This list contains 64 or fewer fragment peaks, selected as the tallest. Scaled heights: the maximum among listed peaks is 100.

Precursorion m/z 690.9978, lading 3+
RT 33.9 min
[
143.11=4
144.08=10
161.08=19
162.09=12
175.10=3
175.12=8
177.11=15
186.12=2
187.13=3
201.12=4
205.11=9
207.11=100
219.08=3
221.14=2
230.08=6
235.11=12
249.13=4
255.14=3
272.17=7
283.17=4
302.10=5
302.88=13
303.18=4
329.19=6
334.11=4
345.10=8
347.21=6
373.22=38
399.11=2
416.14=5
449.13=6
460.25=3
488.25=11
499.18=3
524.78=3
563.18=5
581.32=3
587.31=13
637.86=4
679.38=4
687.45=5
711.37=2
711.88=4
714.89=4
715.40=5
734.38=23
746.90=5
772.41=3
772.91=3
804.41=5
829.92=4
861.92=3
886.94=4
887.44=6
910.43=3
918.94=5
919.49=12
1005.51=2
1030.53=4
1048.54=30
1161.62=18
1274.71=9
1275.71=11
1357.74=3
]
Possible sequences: {"SFNDDAM(+15.99)LIEK(+57.02)FVDTPR": "90%"}
Species: Mus musculus
Stretches of unproven order: S1-F2
Interpreted peaks: [(175.12, "y1"), (207.11, "a2"), (219.08, "internal AM(+15.99)"), (230.08, "internal ND"), (235.11, "b2"), (255.14, "y2-NH3"), (272.17, "y2"), (302.10, "internal DDA"), (334.11, "internal DAM(+15.99)"), (345.10, "internal NDD"), (373.22, "y3"), (416.14, "internal NDDA"), (449.13, "internal DDAM(+15.99)"), (460.25, "y7++"), (488.25, "y4"), (524.78, "y8++"), (581.32, "y9++"), (587.31, "y5"), (637.86, "y10++"), (679.38, "y11-CH4SO++"), (711.37, "y11++"), (714.89, "y12-CH4SO++"), (734.38, "y6"), (746.90, "y12++"), (772.41, "y13-CH4SO++"), (772.91, "y13-CH4SO++ isotope"), (804.41, "y13++"), (829.92, "y14-CH4SO++"), (861.92, "y14++"), (886.94, "y15-CH4SO++"), (887.44, "y15-CH4SO++ isotope"), (910.43, "y15-NH3++"), (918.94, "y15++"), (919.49, "y7"), (1030.53, "y8-H2O"), (1048.54, "y8"), (1161.62, "y9"), (1274.71, "y10"), (1275.71, "y10 isotope"), (1357.74, "y11-CH4SO")]

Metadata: Taxonomy: Mus musculus. Conditions of this sample: treatment: anti-MCCA antibody pull-down. The protease used was trypsin. How were the spectra acquired? On Q Exactive, using HCD.